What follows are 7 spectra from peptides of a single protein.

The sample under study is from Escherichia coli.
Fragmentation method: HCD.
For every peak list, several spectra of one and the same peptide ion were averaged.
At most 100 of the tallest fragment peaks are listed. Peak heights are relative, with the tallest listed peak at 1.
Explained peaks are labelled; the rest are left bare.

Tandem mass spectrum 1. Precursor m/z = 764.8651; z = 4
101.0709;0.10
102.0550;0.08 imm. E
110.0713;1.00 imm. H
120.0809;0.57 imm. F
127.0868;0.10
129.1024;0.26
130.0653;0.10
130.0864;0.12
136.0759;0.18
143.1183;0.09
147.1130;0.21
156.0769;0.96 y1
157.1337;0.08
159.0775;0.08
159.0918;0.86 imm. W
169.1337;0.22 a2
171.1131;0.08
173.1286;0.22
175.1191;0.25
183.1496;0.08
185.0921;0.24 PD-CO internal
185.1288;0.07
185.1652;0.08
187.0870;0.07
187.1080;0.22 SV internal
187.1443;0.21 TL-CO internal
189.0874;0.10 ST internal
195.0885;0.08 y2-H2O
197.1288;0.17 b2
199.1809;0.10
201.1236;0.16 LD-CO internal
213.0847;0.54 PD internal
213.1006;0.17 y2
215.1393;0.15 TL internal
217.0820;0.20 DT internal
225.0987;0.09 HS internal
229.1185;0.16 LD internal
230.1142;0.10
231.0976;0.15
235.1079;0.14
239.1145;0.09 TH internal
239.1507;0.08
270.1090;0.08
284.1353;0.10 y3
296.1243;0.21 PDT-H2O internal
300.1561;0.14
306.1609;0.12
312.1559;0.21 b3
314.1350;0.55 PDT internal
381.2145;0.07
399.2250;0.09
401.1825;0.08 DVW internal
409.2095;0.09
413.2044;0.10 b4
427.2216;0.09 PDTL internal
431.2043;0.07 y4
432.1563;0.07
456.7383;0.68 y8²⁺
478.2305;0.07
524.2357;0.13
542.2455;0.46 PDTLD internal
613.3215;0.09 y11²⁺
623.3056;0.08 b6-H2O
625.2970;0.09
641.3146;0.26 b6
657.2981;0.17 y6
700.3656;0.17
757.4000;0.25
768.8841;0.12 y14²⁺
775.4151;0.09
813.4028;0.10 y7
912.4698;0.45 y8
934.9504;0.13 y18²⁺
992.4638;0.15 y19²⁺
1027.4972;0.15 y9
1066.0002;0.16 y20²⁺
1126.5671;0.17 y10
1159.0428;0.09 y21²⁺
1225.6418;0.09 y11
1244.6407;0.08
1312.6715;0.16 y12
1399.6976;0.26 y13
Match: VPDTLDVWFDSGSTHSSVVDVRPEFAGH
P(correct): 0.99

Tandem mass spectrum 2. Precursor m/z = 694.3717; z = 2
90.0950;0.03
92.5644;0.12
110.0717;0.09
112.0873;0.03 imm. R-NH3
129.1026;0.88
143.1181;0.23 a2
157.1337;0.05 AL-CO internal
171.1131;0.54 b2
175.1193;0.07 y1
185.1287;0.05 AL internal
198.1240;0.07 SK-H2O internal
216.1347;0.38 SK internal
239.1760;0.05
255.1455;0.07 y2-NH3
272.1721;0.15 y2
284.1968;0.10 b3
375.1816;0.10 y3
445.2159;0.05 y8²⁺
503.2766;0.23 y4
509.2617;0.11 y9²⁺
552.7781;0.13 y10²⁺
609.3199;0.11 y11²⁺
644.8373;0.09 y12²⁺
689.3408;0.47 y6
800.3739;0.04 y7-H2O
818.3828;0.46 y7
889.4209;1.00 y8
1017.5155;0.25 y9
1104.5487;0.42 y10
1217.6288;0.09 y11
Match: VALSKAEGEKCPR
P(correct): 0.99

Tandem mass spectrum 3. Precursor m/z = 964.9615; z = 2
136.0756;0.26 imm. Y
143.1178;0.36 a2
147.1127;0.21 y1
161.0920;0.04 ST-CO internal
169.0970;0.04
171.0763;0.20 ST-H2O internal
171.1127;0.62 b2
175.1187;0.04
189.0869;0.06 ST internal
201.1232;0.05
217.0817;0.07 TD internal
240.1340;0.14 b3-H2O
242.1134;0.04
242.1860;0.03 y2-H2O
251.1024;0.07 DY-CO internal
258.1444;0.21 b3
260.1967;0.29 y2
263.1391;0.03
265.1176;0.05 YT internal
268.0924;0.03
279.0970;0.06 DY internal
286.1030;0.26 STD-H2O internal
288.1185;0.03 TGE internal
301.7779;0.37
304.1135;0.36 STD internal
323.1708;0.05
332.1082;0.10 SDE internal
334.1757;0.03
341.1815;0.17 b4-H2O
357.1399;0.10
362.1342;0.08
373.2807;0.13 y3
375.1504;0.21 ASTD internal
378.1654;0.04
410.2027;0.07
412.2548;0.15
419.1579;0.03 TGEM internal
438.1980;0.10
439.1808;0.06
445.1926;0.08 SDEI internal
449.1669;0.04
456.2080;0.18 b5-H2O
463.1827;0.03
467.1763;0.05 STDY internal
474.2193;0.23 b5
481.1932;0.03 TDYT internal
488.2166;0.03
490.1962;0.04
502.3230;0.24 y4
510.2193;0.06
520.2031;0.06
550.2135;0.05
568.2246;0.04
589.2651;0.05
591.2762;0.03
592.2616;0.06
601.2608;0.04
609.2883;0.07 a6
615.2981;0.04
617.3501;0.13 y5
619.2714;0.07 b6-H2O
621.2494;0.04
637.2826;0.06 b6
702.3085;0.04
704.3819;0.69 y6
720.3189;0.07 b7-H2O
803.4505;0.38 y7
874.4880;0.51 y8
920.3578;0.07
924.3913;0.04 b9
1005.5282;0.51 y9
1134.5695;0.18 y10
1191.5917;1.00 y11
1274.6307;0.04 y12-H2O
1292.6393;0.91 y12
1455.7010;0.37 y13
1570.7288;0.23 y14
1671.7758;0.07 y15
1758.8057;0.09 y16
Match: VASTDYTGEMAVSDEILK
P(correct): 0.99

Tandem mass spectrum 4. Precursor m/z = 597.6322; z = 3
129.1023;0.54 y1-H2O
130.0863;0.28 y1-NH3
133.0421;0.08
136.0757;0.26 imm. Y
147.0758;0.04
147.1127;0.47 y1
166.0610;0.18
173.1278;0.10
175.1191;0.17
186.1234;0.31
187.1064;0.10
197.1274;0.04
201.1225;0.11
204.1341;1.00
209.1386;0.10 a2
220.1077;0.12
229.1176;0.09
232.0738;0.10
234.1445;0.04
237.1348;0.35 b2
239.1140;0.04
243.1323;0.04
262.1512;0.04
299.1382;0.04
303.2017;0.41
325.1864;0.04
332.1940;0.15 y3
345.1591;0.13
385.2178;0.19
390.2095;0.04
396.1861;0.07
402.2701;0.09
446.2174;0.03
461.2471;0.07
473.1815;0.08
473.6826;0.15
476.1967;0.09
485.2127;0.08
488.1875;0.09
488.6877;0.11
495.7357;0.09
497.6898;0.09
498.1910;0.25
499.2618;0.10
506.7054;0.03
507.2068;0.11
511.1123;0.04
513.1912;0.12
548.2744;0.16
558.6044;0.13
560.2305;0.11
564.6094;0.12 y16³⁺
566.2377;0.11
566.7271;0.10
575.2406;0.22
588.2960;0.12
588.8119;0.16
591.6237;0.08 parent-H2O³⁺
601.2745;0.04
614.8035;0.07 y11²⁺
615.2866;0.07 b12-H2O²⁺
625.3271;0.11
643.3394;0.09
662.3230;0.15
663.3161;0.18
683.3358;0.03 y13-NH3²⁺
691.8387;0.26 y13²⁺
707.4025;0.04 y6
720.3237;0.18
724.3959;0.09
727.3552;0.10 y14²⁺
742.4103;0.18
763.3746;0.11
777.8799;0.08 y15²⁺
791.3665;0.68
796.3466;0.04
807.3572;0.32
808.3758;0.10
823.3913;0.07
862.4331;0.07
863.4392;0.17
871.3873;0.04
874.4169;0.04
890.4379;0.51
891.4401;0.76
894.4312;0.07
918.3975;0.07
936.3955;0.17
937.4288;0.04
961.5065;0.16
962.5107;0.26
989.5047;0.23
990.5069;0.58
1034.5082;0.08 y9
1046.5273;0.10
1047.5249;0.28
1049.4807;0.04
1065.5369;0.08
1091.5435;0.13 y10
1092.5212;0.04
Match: VHTAPGHGPDDYVIGQK
P(correct): 0.98

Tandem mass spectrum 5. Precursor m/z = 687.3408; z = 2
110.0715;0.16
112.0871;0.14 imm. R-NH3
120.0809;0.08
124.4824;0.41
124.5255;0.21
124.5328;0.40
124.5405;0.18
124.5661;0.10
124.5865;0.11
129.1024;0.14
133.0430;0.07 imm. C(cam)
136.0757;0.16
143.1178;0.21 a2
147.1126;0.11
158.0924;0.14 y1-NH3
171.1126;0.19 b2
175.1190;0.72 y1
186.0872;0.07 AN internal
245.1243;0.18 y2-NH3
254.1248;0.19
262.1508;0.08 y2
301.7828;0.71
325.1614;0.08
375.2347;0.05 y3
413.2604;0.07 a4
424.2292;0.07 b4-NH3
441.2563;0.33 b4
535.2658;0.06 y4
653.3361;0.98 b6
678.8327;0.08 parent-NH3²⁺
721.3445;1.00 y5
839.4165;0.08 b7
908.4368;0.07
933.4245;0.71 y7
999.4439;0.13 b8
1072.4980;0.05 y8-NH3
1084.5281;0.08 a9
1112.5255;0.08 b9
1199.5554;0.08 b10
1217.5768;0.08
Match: VANRPDWC[+57.0215]ISR
P(correct): 0.99

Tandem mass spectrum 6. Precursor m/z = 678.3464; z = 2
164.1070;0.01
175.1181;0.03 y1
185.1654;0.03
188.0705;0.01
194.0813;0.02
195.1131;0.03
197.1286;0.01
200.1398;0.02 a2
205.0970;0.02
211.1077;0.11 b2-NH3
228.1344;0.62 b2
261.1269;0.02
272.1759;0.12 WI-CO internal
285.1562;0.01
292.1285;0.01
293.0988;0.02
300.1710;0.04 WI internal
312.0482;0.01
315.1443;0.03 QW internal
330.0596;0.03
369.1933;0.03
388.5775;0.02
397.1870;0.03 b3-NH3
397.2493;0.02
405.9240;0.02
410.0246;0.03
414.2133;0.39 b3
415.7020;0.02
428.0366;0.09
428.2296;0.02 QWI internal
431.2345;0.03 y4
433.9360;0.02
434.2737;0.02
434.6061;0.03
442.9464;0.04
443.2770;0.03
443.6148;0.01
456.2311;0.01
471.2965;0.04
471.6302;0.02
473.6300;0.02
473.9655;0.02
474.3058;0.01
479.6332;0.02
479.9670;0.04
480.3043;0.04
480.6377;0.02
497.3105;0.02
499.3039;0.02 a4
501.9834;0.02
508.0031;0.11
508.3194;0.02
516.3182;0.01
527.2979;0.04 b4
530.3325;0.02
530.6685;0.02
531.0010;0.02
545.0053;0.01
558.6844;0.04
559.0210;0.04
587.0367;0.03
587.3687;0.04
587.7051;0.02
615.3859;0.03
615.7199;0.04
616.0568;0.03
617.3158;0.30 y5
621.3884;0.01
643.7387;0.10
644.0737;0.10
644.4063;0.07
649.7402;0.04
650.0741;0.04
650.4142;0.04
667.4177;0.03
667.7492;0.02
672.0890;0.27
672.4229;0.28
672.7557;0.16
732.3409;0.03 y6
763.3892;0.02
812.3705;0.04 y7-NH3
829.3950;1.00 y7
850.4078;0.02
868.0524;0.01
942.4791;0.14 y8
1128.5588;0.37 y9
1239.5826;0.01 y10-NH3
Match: VQWIPDWGQAR
P(correct): 0.99

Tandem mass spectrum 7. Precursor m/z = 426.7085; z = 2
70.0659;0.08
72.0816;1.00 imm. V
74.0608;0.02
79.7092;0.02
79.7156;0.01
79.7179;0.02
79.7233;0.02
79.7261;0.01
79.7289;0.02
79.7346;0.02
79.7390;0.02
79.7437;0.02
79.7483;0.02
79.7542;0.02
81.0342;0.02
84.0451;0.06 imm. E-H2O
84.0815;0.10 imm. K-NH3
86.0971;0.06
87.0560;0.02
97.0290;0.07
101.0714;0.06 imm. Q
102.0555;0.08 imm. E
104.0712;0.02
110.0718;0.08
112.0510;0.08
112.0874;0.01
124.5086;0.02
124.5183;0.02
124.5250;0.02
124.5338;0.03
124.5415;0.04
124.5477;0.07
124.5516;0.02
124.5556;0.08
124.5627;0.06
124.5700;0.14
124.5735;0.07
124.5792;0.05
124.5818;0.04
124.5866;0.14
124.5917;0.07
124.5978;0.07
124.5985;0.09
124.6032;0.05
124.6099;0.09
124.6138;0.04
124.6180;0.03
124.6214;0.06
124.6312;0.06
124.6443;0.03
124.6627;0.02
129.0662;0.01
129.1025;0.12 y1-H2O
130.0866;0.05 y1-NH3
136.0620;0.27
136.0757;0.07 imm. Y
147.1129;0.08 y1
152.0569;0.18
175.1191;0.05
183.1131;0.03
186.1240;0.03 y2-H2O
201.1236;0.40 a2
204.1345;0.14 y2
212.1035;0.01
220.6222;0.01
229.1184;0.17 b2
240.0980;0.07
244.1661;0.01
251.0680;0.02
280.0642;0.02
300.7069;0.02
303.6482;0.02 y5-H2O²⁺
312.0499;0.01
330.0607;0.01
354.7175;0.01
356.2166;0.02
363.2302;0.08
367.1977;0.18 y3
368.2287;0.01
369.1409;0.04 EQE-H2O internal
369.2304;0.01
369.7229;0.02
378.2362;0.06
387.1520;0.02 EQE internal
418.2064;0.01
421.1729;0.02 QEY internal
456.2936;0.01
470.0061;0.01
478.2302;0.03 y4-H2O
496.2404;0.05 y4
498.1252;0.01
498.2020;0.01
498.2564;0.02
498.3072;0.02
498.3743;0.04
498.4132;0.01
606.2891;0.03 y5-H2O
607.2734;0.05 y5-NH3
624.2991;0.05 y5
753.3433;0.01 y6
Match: VEQEYGK
P(correct): 0.99

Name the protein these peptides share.
Isoleucine--tRNA ligase (ileS, P00956).

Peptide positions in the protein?
VEQEYGK (106-112), VHTAPGHGPDDYVIGQK (332-348), VQWIPDWGQAR (441-451), VANRPDWCISR (456-466), VPDTLDVWFDSGSTHSSVVDVRPEFAGH (527-554), VASTDYTGEMAVSDEILK (629-646), VALSKAEGEKCPR (891-903).

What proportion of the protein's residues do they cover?
105 of 938 amino acid residues (11%).